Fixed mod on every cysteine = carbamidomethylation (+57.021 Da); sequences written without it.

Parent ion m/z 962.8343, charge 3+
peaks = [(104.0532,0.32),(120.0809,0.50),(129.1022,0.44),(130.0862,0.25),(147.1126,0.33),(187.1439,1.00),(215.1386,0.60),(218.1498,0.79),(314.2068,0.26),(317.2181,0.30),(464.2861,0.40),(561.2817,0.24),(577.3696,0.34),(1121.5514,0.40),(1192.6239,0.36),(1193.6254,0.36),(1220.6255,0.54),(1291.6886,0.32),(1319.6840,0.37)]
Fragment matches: {"147.1126": "y1", "218.1498": "y2", "317.2181": "y3", "464.2861": "y4", "577.3696": "y5", "215.1386": "b2", "1121.5514": "b9", "561.2817": "b9++", "1220.6255": "b10", "1319.6840": "b11", "129.1022": "y1-H2O", "130.0862": "y1-NH3", "187.1439": "a2", "1192.6239": "a10", "1291.6886": "a11", "314.2068": "int VIT", "104.0532": "M immonium", "120.0809": "F immonium", "1193.6254": "a10 isotope"}
Peptide: TLNFNRPFMVVITDMDSQSILFVAK (90%)
Molecular formula: C131H208N32O37S2; Calculated monoisotopic mass: 2885.4820 Da; Explained intensity: 100%; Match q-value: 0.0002; Source protein: Serine protease inhibitor A3L (Serpina3l, P05544); Observed mass: 2885.481 Da

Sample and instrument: In terms of species, the sample is from Rattus norvegicus. Sample conditions: method: nanoLC-MS/MS, data-dependent acquisition, label-free. Proteolytic enzyme: trypsin.